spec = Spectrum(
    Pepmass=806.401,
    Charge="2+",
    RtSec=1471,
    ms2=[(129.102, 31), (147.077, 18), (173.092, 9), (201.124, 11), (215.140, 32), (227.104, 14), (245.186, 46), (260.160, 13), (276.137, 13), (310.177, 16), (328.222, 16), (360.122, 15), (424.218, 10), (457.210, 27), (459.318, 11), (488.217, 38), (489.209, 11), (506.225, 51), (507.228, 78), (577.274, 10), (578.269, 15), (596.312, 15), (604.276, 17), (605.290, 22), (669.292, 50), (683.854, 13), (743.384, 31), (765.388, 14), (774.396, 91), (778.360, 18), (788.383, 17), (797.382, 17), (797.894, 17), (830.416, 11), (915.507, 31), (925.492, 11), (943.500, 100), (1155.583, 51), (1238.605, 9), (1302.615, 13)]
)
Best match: ERNPVFSLPDM(ox)KY (prob. 99%)
Modifications: oxidation on M11
Calculated mass: 1610.7763 Da
Bonds covered: 6 of 12
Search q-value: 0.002
Protein match: sulfate adenylyltransferase (SAMN02745219_03055, A0A1M6L4S9)
Order not fixed by the main ion series: E1-V5, P9-D10, K12-Y13
Ions assigned: 310.18 [y2]; 457.21 [y3]; 669.29 [y5]; 596.31 [b5]; 743.38 [b6]; 830.42 [b7]; 943.50 [b8]; 1155.58 [b10]; 1302.62 [b11]; 605.29 [y5-CH4SO]; 925.49 [b8-H2O]; 915.51 [a8]; 774.40 [precursor-CH4SO++]; 360.12 [internal-PDM(ox)]; 488.22 [internal-PDM(ox)K]

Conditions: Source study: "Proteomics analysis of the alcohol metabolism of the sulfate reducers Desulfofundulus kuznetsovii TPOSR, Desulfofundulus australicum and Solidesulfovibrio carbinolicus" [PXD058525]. Sample details: organism: Desulfofundulus kuznetsovii; strain: TPOSR; material: cells; genotype: wild type; treatment: electron donor: lactate (control); dose: 20 mM; time: mid-exponential phase; setting: 55 °C. The protease here was trypsin. MS instrument: Orbitrap Exploris 480 | fragmentation: HCD.